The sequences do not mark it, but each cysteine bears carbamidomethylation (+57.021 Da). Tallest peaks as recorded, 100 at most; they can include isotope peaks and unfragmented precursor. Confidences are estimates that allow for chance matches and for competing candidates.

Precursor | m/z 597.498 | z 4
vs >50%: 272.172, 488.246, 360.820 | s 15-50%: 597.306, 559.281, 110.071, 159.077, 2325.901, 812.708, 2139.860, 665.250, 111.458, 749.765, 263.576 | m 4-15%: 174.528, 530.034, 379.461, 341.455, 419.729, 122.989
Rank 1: DAM(+15.99)EPHQDHHDEGANQASEPR (60%)
Annotated peaks: 110.071 imm H; 159.077 a2; 272.172 y2; 488.246 y4; 559.281 y5; 665.250 b11^2; 749.765 b13-NH3^2

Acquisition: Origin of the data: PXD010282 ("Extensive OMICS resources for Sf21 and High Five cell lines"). Species in the dataset: Spodoptera frugiperda and Trichoplusia ni. Recorded for this sample: strain: Sf21; material: cells; extract: tryptic peptides, high pH reversed-phase prefractionated; method: MaxQuant Andromeda peak list, HCD FTMS. The proteins underwent trypsin digestion. The peak lists were processed by MaxQuant, which moves fragments of known charge to their 1+ m/z.